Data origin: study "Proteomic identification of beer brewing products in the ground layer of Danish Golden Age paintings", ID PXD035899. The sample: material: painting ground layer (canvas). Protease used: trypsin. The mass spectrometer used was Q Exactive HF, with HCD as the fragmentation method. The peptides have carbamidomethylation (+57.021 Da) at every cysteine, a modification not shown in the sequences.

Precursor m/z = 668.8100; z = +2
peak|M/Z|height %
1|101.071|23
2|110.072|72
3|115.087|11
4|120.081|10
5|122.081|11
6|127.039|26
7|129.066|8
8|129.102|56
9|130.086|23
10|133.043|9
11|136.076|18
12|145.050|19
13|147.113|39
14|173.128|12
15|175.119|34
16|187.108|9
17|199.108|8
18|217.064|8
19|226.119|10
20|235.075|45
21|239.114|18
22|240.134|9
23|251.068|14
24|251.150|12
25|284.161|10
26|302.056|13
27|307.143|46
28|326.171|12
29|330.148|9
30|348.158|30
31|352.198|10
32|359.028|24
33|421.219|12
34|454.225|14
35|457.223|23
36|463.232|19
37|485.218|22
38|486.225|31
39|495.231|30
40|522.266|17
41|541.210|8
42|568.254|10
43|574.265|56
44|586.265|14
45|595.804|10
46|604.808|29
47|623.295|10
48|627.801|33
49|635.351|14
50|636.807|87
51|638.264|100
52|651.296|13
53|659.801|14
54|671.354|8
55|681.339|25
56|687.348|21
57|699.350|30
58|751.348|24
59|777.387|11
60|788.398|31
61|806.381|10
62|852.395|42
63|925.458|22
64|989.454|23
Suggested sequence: M(+15.99)SLHTLPSM(+15.99)CK
Certainty: very strong
Calculated mass: 1335.5985 Da | Mass error: +5.2 ppm | Intensity explained: 73% | Backbone bonds with an ion: 8 of 10 | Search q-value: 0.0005 | Observed mass: 1335.605 Da | Residues whose order the peaks leave open: M1-S2, S8-M9
Assignments:
imm(H): 110.072
y(1)-H2O: 129.102
y(1)-NH3: 130.086
imm(C(cam)): 133.043
y(1): 147.113
b(2)-H2O: 217.064
b(2): 235.075
internal HT: 239.114
internal LH: 251.150
b(3)-CH4SO: 284.161
y(2): 307.143
b(3)-H2O: 330.148
b(3): 348.158
internal LHT: 352.198
b(4)-CH4SO: 421.219
a(4): 457.223
y(8)-CH4SO++: 463.232
b(4): 485.218
y(8)-H2O++: 486.225
y(8)++: 495.231
b(5)-CH4SO: 522.266
y(4): 541.210
b(5)-H2O: 568.254
y(5)-CH4SO: 574.265
b(5): 586.265
b(6)-CH4SO: 635.351
prec-CH4SO++: 636.807
y(5): 638.264
prec-H2O++: 659.801
a(6): 671.354
b(6)-H2O: 681.339
y(6)-CH4SO: 687.348
b(6): 699.350
y(6): 751.348
y(7)-CH4SO: 788.398
y(7): 852.395
y(8)-CH4SO: 925.458
y(8): 989.454